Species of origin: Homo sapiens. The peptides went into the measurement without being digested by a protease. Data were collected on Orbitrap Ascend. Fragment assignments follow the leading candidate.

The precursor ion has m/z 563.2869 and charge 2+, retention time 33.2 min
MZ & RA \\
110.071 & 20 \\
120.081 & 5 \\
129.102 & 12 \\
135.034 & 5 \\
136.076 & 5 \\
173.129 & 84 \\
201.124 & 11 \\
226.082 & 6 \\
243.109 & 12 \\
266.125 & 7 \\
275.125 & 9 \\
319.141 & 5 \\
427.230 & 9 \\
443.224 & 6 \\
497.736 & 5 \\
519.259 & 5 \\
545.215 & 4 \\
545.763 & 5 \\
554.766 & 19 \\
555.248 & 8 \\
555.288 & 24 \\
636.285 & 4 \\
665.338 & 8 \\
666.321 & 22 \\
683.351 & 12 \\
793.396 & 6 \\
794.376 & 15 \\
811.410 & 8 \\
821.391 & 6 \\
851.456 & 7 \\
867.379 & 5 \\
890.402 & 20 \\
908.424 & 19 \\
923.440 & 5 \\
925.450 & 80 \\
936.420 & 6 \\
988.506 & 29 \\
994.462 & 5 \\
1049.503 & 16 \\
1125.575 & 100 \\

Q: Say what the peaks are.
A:
ion	m/z
y4	427.23
y6	555.29
y7	683.35
y8	811.41
y9	925.45
b2	201.12
b4	443.22
b9	923.44
b10	994.46
b10²⁺	497.74
y7-H2O	665.34
y7-NH3	666.32
y8-H2O	793.40
y8-NH3	794.38
y9-NH3	908.42
a2	173.13
p-NH3²⁺	554.77
internal NQ	243.11
internal GAH	266.13
H immonium	110.07

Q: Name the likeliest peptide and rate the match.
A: SLNQQGAHSAL
Reliability: near certain, 99%

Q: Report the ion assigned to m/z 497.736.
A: The signal at m/z 497.736 corresponds to b10²⁺, namely the first 10 residues (SLNQQGAHSA), charge 2+.

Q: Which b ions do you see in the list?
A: b2, b4, b9 and b10.

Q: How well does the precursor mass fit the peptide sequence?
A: Referenced to the computed m/z of 563.2860, the error is +1.6 ppm.